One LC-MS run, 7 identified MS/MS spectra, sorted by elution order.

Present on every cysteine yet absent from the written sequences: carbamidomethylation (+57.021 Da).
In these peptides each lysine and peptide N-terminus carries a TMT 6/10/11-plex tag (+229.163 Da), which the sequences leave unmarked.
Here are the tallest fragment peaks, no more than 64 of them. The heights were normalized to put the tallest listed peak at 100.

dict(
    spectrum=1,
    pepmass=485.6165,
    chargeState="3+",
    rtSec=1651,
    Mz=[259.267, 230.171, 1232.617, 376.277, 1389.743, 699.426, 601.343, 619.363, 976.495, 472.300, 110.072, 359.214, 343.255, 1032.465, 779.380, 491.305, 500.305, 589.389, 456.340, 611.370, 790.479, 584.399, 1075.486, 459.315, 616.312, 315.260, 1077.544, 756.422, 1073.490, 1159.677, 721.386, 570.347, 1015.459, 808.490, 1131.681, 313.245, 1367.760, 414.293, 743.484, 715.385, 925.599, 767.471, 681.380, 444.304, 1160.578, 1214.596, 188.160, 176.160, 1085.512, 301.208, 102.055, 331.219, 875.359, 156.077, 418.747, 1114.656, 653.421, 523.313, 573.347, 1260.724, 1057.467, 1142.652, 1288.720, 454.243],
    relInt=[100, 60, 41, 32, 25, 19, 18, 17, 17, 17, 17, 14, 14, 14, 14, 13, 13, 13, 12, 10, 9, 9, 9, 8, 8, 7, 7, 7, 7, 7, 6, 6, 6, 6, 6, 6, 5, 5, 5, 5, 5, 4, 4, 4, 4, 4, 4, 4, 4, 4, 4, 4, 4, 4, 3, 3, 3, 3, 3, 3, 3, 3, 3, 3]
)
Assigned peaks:
376.277 → y1
491.305 → y2
619.363 → y3
756.422 → y4
343.255 → b1
456.340 → b2
584.399 → b3
699.426 → b4
418.747 → b5++
315.260 → a1
110.072 → Imm-H
230.171 → cleaved tag
Best match: IIQDHQDK
Probability correct: 99%
Theoretical neutral mass: 1453.8295 Da | From protein: Homoserine dehydrogenase (hom, P19582)
Probable second peptide in the scan: ELENSKEQM(ox)K (4+, m/z 485.52): b2 472.300, y2 523.313, b3 601.343, b4 715.385, b6 1159.677, b7 1288.720

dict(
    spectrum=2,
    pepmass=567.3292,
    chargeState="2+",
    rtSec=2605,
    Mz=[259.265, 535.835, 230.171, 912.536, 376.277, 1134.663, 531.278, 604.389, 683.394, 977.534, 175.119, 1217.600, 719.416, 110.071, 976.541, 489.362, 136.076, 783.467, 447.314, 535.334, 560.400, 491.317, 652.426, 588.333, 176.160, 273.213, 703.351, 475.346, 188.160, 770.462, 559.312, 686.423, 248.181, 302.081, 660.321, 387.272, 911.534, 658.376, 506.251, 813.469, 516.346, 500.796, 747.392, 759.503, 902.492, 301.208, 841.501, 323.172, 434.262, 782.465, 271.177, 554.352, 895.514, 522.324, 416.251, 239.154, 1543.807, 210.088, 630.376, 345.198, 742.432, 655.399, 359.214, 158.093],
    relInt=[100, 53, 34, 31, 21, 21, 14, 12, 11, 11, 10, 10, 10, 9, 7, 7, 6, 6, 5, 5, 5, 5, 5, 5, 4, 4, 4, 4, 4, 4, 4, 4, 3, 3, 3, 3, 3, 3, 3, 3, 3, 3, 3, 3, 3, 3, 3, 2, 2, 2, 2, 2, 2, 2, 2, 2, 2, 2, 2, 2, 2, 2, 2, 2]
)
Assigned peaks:
175.119 → y1
387.272 → y3
686.423 → y6
301.208 → b1
747.392 → b5
158.093 → y1-NH3
271.177 → y2-NH3
554.352 → b4-CH4SO
683.394 → b5-CH4SO
782.465 → b6-CH4SO
273.213 → a1
535.334 → precursor-CH4SO++
230.171 → cleaved tag
Best match: AM(ox)GLEVIR
Probability correct: 90%
Theoretical neutral mass: 1132.6477 Da | From protein: Gluconeogenesis factor (mgfK, O06974)

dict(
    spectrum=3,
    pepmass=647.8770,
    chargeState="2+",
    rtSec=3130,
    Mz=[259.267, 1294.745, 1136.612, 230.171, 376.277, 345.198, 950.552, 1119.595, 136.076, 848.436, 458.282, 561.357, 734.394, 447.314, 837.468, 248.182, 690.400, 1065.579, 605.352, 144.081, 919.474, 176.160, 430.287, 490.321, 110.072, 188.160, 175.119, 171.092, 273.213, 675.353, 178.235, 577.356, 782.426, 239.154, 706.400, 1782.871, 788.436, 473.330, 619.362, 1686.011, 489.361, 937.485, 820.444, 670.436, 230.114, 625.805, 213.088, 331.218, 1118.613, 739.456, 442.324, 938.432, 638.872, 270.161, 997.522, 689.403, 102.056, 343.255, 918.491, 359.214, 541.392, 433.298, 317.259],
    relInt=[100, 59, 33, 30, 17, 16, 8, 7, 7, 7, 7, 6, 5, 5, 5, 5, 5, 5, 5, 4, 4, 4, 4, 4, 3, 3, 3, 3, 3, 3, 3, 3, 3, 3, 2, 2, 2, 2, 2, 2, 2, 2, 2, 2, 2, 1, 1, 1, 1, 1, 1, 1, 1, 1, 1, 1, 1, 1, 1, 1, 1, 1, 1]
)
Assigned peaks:
376.277 → y1
447.314 → y2
561.357 → y3
690.400 → y4
837.468 → y5
950.552 → y6
345.198 → b1
458.282 → b2
605.352 → b3
734.394 → b4
848.436 → b5
919.474 → b6
820.444 → y5-NH3
430.287 → a2
577.356 → a3
706.400 → a4
638.872 → precursor-H2O++
1294.745 → precursor
102.056 → Imm-E
230.171 → cleaved tag
Best match: DLFENAK
Probability correct: 99%
Theoretical neutral mass: 1293.7334 Da | From protein: ATP-dependent zinc metalloprotease FtsH (ftsH, P37476)

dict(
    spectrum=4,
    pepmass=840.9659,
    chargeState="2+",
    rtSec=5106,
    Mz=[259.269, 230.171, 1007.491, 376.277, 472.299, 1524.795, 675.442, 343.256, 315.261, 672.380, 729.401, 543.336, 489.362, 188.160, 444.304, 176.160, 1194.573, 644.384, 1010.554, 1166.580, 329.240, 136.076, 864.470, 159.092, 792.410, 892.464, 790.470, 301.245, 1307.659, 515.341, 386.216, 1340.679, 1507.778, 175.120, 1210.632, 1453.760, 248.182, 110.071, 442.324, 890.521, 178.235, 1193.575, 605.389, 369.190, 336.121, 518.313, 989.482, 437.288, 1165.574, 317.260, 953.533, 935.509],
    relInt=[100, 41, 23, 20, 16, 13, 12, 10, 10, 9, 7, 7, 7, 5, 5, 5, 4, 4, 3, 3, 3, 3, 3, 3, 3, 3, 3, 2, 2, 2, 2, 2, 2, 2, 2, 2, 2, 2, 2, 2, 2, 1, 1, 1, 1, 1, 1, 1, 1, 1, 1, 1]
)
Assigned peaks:
175.120 → y1
386.216 → y3
329.240 → b1
442.324 → b2
605.389 → b3
890.521 → b6
369.190 → y3-NH3
301.245 → a1
136.076 → Imm-Y
230.171 → cleaved tag
Best match: VIYVADYIEPNR
Probability correct: 90%
Theoretical neutral mass: 1679.9086 Da | From protein: Bis(5'-nucleosyl)-tetraphosphatase, symmetrical (yqeK, P54456)

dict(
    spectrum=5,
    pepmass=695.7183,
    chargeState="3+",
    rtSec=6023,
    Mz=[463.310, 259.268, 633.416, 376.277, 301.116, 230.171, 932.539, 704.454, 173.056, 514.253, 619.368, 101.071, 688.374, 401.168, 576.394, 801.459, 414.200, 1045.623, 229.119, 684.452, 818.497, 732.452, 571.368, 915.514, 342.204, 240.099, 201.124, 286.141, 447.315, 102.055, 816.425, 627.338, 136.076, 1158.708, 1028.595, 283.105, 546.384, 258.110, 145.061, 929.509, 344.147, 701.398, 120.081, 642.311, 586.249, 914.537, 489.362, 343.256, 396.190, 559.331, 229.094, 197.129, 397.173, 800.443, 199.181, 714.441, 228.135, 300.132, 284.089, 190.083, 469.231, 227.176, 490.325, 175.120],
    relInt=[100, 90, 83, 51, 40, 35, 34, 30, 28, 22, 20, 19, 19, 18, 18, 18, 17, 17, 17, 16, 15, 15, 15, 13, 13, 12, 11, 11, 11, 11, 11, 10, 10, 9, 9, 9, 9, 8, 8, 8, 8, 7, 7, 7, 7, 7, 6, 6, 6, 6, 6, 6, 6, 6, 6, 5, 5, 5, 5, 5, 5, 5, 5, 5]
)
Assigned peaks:
175.120 → y1
701.398 → y6
559.331 → b3
688.374 → b4
801.459 → b5
914.537 → b6
1028.595 → b7
102.055 → Imm-E
230.171 → cleaved tag
Best match: TLDEIINELNAVNLER
Probability correct: 90%
Theoretical neutral mass: 2084.1316 Da | From protein: Uncharacterized zinc protease YmxG (ymxG, Q04805)

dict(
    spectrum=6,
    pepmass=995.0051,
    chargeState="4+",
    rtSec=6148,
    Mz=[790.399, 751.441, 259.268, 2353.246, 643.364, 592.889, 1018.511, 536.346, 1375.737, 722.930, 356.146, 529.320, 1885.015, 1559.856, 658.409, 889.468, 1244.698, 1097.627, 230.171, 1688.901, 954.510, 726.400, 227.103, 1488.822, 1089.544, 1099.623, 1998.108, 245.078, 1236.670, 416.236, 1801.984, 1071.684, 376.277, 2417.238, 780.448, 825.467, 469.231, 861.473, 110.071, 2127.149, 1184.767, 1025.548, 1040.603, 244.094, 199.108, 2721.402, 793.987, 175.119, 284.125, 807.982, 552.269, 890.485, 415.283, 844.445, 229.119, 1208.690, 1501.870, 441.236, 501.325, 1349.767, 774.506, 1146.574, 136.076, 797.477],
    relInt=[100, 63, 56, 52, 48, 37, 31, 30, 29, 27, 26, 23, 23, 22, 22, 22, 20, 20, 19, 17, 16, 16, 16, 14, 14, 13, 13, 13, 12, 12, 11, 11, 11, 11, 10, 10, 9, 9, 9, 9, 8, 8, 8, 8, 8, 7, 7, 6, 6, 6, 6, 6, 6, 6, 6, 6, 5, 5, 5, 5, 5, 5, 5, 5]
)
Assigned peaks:
175.119 → y1
774.506 → y4
1040.603 → y6
1097.627 → y7
1244.698 → y8
1375.737 → y9
1488.822 → y10
1559.856 → y11
1688.901 → y12
1801.984 → y13
2417.238 → y18
416.236 → b2
529.320 → b3
643.364 → b4
790.399 → b5
889.468 → b6
1018.511 → b7
1089.544 → b8
1146.574 → b9
1885.015 → y14-CH4SO
1998.108 → y15-CH4SO
2127.149 → y16-CH4SO
2353.246 → y18-CH4SO
726.400 → b5-CH4SO
825.467 → b6-CH4SO
954.510 → b7-CH4SO
1025.548 → b8-CH4SO
501.325 → a3
861.473 → a6
199.108 → int(PE-CO)
227.103 → int(PE)
229.119 → int(VE)
244.094 → int(GAD)
245.078 → int(DE)
356.146 → int(PEE)
469.231 → int(PEEI)
110.071 → Imm-H
230.171 → cleaved tag
Best match: DAINM(ox)VEAGADEVPEEIM(ox)LEAIMFGHEEIKR
Probability correct: 90%
Theoretical neutral mass: 3975.9674 Da | From protein: Polyribonucleotide nucleotidyltransferase (pnp, P50849)

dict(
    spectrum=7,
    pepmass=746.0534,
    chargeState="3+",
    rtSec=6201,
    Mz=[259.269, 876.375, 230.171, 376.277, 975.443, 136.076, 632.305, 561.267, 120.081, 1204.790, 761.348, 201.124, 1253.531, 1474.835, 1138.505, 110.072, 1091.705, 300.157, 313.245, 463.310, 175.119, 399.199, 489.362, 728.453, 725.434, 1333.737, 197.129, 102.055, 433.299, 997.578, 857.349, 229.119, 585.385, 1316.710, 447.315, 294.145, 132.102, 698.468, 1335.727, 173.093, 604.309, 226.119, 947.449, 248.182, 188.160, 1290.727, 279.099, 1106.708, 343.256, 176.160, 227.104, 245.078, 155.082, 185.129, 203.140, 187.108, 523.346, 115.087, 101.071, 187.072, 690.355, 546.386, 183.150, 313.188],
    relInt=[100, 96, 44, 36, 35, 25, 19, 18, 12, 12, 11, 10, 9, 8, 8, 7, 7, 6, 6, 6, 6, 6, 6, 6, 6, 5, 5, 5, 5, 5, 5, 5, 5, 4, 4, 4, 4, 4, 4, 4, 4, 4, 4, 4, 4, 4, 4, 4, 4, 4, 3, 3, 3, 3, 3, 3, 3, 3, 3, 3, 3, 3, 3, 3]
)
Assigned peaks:
132.102 → y1
203.140 → y2
561.267 → b3
632.305 → b4
761.348 → b5
876.375 → b6
975.443 → b7
1138.505 → b8
185.129 → y2-H2O
313.188 → y3-H2O
604.309 → a4
947.449 → a7
101.071 → Imm-Q
102.055 → Imm-E
136.076 → Imm-Y
230.171 → cleaved tag
Best match: GCNAEDVYNLALITAAQAL
Probability correct: 90%
Theoretical neutral mass: 2235.1408 Da | From protein: Phosphate acetyltransferase (pta, P39646)

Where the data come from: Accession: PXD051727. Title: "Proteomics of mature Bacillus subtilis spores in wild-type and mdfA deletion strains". Sample: Bacillus subtilis PY79. Spores lysed in 8 M urea, reduced with TCEP, alkylated with chloroacetamide, digested with LysC and trypsin, C18 desalted, TMT10plex labelled, high-pH reversed-phase fractionated into 8 fractions; nano-UPLC C18 with Orbitrap Fusion Lumos HCD data-dependent acquisition. Recorded for this sample: strain: PY79; material: mature spores; extract: high pH reversed-phase peptide fraction; fraction: 3. Digestion of the proteins employed trypsin.